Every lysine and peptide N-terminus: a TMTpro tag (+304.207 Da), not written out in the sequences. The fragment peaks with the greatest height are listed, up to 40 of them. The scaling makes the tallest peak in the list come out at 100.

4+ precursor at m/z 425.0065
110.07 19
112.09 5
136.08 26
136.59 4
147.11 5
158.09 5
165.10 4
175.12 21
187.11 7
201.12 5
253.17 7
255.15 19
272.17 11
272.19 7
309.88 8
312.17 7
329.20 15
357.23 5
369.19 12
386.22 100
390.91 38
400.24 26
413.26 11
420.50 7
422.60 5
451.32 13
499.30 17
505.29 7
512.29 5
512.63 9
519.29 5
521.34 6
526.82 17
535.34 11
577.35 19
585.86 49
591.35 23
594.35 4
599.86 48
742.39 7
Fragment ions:
112.09 → Imm-R-NH3
136.59 → y2++
158.09 → y1-NH3
165.10 → y3++
175.12 → y1
255.15 → y2-NH3
272.17 → y2
312.17 → y3-NH3
329.20 → y3
357.23 → b7+++
369.19 → y4-NH3
386.22 → y4
400.24 → b8+++
413.26 → b4-NH3++
420.50 → precursor-H2O++++
499.30 → y5
526.82 → b7-NH3++
535.34 → b7++
591.35 → b8-NH3++
599.86 → b8++
742.39 → y8
Best candidate: RRPQIGGELGGPR
Probability: 99%
Also possible: none
PTMs: only the fixed ones | Precursor error: +8.9 ppm | Share of listed intensity explained: 61% | Precursor neutral mass: 1695.997 Da

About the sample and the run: The biological material was derived from Mus musculus. Sample conditions: material: whole brain. Proteolysis: trypsin. The mass spectrometer used was Q Exactive HF-X, with HCD as the fragmentation method.